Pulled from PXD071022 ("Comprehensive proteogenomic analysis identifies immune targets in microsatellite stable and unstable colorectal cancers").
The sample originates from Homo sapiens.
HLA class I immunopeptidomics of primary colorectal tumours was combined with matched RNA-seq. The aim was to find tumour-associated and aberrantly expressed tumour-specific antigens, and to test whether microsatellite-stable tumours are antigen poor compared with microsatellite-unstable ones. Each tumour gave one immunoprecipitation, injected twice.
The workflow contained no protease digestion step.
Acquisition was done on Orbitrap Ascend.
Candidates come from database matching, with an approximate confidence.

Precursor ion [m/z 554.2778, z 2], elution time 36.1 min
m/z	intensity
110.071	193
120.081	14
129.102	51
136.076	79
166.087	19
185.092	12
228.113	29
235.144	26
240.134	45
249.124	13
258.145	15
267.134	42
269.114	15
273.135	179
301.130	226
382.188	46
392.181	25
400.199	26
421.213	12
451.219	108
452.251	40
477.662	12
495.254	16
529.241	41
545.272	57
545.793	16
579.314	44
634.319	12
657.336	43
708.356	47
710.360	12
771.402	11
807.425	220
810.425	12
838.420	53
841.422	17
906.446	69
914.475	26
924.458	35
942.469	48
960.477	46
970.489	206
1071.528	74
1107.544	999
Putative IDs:
* HYVEKPSTF (prob. 99%)
Share of listed intensity explained: 85%
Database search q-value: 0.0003
Protein: Mannose-1-phosphate guanylyltransferase regulatory subunit alpha (GMPPA, Q96IJ6)
Protein positions: 166-174
Species: Homo sapiens
Order not fixed by the main ion series: P6-S7
Marked peaks: 110.071 is imm. H | 120.081 is imm. F | 136.076 is imm. Y | 166.087 is y(1) | 185.092 is int PS | 240.134 is int EK-H2O | 249.124 is y(2)-H2O | 258.145 is int EK | 267.134 is y(2) | 273.135 is a(2) | 301.130 is b(2) | 382.188 is b(3)-H2O | 392.181 is int YVE | 400.199 is b(3) | 421.213 is b(7)++ | 451.219 is y(4) | 529.241 is b(4) | 545.272 is parent-H2O++ | 579.314 is y(5) | 657.336 is b(5) | 708.356 is y(6) | 807.425 is y(7) | 841.422 is b(7) | 914.475 is a(8) | 924.458 is b(8)-H2O | 942.469 is b(8) | 970.489 is y(8) | 1107.544 is parent